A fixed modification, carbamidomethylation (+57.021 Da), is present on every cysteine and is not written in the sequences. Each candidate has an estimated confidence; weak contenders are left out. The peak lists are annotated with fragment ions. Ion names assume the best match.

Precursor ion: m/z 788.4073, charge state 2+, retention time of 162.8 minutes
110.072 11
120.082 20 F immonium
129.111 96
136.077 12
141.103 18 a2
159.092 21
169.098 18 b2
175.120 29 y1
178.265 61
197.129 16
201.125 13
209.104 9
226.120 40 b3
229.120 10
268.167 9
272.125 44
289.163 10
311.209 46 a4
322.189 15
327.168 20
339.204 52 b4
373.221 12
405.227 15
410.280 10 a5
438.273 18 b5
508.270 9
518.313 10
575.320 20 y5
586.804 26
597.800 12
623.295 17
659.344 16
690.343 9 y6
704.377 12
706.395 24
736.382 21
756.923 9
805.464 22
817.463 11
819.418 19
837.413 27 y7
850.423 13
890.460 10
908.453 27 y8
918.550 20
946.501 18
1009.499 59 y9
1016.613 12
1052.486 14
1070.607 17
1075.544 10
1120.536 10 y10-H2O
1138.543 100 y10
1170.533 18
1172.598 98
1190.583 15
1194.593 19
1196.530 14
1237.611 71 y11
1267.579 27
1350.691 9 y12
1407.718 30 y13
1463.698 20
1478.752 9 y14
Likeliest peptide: PAGLVETAFDELASR
P(correct): 0.99
Chemical formula: C69H110N18O24; Theoretical neutral mass: 1574.7940 Da; Bonds covered: 11 of 14; Protein match: Hypothetical conserved protein (RHE_CH03643, Q2K438); Residues: 154-168; Organism: Rhizobium etli; Measured neutral mass: 1574.800 Da; Order not shown by the fragments: E11-S14

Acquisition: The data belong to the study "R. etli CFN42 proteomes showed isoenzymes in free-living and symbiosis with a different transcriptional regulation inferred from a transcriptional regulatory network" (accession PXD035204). Sample species: Rhizobium etli CFN 42. Proteins were digested with trypsin. The mass spectrometer used was LTQ, with HCD as the fragmentation method.